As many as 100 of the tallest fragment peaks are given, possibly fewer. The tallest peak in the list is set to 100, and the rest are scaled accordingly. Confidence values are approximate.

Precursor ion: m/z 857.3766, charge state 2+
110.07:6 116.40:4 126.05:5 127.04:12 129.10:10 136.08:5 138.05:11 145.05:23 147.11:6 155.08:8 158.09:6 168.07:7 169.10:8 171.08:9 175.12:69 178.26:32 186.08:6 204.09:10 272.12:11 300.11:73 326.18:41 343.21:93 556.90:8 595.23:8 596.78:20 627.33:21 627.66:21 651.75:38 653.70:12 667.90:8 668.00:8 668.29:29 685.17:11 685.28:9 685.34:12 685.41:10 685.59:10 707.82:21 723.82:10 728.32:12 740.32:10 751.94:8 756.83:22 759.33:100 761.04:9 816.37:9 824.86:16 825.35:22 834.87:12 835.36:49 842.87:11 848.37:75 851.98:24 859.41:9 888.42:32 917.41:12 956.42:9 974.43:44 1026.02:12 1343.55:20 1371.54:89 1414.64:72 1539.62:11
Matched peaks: y1+ = 175.12, y3+ = 343.21, y8+ = 917.41, y9+ = 974.43, y13+ = 1414.64, y13++ = 707.82, b2+ = 300.11, b6+ = 740.32, b12+ = 1371.54, b14+ = 1539.62, y1-NH3+ = 158.09, y3-NH3+ = 326.18, y9-H2O+ = 956.42, b5-NH3+ = 595.23, a2+ = 272.12, a12+ = 1343.55, precursor-H2O++ = 848.37, internal GP = 155.08, internal PA = 169.10
Rank 1: C(+39.99)RPNTQGPTC(+57.02)SEPAR 0.40; or something else 0.60
Observed mass: 1712.739 Da

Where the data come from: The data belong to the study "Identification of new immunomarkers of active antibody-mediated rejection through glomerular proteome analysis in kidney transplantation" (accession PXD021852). Derived from Homo sapiens. Enzymatic digestion was performed using trypsin. The instrument was Orbitrap Fusion Lumos.